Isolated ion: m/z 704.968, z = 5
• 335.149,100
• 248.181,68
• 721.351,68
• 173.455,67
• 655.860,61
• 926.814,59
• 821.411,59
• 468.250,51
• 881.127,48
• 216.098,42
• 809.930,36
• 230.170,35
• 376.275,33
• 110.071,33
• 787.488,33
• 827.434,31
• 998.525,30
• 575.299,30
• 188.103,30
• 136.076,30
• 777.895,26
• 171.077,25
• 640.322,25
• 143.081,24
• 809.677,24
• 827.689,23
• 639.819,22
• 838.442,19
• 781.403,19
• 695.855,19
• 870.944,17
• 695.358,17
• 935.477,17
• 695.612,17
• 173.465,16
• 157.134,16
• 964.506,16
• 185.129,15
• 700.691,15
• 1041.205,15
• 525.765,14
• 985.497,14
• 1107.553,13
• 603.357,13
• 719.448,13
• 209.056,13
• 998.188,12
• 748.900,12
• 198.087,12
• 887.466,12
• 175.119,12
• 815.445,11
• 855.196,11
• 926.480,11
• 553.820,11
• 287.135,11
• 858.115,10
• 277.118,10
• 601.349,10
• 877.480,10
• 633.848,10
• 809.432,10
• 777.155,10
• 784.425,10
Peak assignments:
  175.119 y1 +R
  335.149 y2 +C[Carbamidomethyl]
  468.250 y5(2+) +K[TMT6plex]QD
  525.765 y6(2+) +D
  575.299 y7(2+) +V
  639.819 y8(2+) +E
  721.351 y9(2+) +Y
  777.895 y10(2+) +I
  821.411 y11(2+) +S
  870.944 y12(2+) +V
  985.497 y14(2+) +TQ
  601.349 internal DK[TMT6plex]Q
  110.071 H immonium
  136.076 Y immonium
  230.170 tag ion
  640.322 y8(2+)+i
Leading candidate: [TMT6plex]-NTALETLHQNSITQVSIYEVDK[TMT6plex]QDC[Carbamidomethyl]R
Confidence: highly likely
PTMs: a TMT 6/10/11-plex tag on the N-terminus, a TMT 6/10/11-plex tag on K22 and carbamidomethylation on C25 | Formula: C144[13C]8H248N40[15N]2O51S | Theoretical neutral mass: 3519.8033 Da | Share of listed intensity explained: 34% | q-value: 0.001 | From protein: Actin-related protein 2/3 complex subunit 1A (ARPC1A, Q92747) | Position in protein: 316-341 | Measured neutral mass: 3519.804 Da | Residues whose order the peaks leave open: N1-I12, T13-Q14, K22-D24

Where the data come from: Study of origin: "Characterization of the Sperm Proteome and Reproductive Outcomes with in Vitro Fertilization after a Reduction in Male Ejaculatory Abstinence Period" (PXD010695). Organism of origin: Homo sapiens. Sample details: material: sperm from semen; clinical group: normal. Proteolysis: trypsin. Instrument: Orbitrap Fusion, HCD.